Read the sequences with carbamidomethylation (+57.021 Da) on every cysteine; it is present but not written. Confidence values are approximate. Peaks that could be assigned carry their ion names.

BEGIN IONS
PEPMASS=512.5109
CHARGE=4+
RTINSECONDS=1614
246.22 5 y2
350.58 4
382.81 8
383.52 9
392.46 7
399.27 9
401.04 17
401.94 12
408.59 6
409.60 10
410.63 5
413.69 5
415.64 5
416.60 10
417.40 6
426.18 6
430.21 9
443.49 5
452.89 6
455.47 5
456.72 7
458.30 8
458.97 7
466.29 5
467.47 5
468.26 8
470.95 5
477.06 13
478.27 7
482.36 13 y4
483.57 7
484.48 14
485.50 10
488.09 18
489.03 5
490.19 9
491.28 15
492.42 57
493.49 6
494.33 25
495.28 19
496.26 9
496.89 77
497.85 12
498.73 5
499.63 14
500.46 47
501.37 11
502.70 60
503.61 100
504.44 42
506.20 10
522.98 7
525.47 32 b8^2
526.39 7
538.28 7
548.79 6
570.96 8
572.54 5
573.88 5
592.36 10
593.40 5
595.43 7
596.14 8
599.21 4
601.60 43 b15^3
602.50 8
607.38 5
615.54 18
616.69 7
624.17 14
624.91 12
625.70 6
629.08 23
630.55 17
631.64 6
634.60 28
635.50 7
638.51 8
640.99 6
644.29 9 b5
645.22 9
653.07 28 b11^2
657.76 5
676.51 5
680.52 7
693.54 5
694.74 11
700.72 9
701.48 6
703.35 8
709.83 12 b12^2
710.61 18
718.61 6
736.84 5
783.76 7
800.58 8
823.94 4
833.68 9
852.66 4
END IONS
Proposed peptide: RPHRPFEEPTGNM[+15.9949]VHVK
Confidence: confident, 99%
Mods: oxidation on M13
Chemical formula: C89H139N29O25S
Monoisotopic mass: 2046.0218 Da
Mass error: -3.5 ppm
Share of listed intensity explained: 11%
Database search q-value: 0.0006
Protein match: Transmembrane protein 240 (Tmem240, B2RWJ3)
Protein positions: 143-159
Observed mass: 2046.014 Da

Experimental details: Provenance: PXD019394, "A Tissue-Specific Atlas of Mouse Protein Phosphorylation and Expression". The biological source of the sample is Mus musculus. Experimental condition: run type: fraction series; material: brain; extract: whole proteome, in-gel tryptic digest; fraction: 11. Proteolytic enzyme: trypsin. Mass spectrometer LTQ Orbitrap, fragmentation CID. Low-resolution MS/MS; allow 0.5 m/z on fragment masses.